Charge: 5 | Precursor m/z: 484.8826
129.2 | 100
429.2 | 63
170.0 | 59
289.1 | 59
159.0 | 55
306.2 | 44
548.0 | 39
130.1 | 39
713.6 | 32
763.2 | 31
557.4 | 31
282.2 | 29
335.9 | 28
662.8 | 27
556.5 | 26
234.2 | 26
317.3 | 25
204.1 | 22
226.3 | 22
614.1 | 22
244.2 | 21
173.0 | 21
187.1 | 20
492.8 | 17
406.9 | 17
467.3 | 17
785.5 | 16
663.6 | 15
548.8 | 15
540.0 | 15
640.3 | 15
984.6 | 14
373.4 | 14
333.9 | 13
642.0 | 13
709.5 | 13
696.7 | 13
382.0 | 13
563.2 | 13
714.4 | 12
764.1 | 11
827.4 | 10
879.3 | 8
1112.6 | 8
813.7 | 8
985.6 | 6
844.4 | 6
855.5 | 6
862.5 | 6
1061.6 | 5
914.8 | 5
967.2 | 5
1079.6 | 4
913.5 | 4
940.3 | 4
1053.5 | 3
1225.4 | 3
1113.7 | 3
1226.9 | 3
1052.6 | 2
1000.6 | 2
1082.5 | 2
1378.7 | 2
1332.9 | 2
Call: WFPTHVQVTVLQAKDLKPKGK [0.99]
PTMs: none
Molecular formula: C114H182N30O28
Mass error: +1.1 ppm
Cleavages seen: 13 of 20
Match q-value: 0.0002
Protein's organism: Mus musculus
Residues whose order the peaks leave open: W1-F2, P3-V6, V10-L11, P18-K19, G20-K21
Peak labels: 129.2 y1-H2O | 159.0 imm W | 187.1 y2-NH3 | 204.1 y2 | 306.2 a2 | 333.9 b2 | 335.9 y6^2+ | 429.2 y4 | 492.8 y9^2+ | 557.4 y5 | 662.8 y12^2+ | 696.7 y19^3+ | 713.6 y13^2+ | 763.2 y14^2+ | 785.5 y7 | 827.4 y15^2+ | 879.3 b7-NH3 | 913.5 y8 | 984.6 y9 | 985.6 y9 isotope | 1079.6 b9-NH3 | 1112.6 y10 | 1113.7 y10 isotope

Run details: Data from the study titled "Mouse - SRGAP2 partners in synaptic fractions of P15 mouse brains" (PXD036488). The sample derives from Mus musculus. Synaptic membranes were prepared by subcellular fractionation and solubilised in CHAPS, then co-immunoprecipitated with antibody cross-linked to protein G magnetic beads. Proteins were digested on the beads with trypsin/LysC and desalted on C18 StageTips. LC-MS/MS was run on an Orbitrap Fusion. Proteolysis: trypsin. Acquired on Orbitrap Fusion with HCD. Fragment m/z values are accurate only to about 0.5.